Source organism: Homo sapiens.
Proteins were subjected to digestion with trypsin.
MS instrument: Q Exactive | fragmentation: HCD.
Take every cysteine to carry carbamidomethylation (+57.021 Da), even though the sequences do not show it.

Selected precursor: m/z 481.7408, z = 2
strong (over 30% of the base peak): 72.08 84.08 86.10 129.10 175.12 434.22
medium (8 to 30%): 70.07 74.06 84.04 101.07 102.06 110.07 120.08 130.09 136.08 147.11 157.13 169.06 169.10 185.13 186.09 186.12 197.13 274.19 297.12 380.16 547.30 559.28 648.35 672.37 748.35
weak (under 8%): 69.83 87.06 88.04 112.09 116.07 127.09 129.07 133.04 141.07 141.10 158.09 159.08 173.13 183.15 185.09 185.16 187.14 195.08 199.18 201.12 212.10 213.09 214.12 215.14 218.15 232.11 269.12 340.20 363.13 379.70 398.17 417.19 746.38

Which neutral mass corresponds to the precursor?
Applying (m/z − 1.00728) × 2 yields 961.467 Da.

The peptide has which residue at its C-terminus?
Residue: arginine (R).

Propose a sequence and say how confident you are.
EGQTICVR
How sure: almost certain, 99%

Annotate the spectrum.
y1: 175.12
y2: 274.19
y3: 434.22
y4: 547.30
y5: 648.35
y1-NH3: 158.09
y3-NH3: 417.19
y6-H2O++: 379.70
b2-H2O: 169.06
b3-H2O: 297.12
b4-H2O: 398.17
a1: 102.06
a2: 159.08
immonium V: 72.08
immonium T: 74.06
immonium E-H2O: 84.04
immonium L/I: 86.10
immonium Q: 101.07
immonium R-NH3: 112.09
immonium C(cam): 133.04

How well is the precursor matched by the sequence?
By calculation the m/z is 481.7398, which means an error of +2.0 ppm.

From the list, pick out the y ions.
y1, y2, y3, y4 and y5.